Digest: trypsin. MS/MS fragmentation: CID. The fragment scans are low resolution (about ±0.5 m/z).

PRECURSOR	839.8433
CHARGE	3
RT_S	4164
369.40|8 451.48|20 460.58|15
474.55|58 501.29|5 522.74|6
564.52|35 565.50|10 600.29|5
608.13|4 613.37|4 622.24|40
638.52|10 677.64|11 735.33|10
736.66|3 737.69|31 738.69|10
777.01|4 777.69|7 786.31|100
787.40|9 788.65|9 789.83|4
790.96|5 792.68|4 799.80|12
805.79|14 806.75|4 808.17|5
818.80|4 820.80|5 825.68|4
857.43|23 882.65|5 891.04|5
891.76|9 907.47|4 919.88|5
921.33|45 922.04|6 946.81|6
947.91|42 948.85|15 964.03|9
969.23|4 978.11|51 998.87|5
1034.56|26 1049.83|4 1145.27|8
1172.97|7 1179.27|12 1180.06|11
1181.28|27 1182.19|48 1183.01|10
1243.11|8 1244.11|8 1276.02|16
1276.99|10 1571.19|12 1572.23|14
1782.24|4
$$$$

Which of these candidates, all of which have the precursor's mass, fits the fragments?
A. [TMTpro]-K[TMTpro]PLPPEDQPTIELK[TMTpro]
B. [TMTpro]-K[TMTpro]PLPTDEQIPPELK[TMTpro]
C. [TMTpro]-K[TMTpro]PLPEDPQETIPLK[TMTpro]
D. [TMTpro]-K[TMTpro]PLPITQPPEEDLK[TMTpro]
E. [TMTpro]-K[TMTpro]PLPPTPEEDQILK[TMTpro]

Option: E; peptide: [TMTpro]-K[TMTpro]PLPPTPEEDQILK[TMTpro]. Matched b and y ion counts: 14 for A, 14 for B, 11 for C, 14 for D and 23 for E.

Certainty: 99%
Ions assigned:
369.40	b1^2
451.48	y1
474.55	b3^2
564.52	y2
565.50	y2 13C
622.24	b6^2
638.52	y8^2
677.64	y3
735.33	b8^2
737.69	b1 or y10^2
786.31	y11^2
799.80	b9^2
805.79	y4
857.43	b10^2
891.04	y13^2
919.88	a3
921.33	b11^2
947.91	b3
948.85	b3 13C
1034.56	b13^2
1049.83	y6
1243.11	b6
1276.02	y8
1276.99	y8 13C
1571.19	y11
1572.23	y11 13C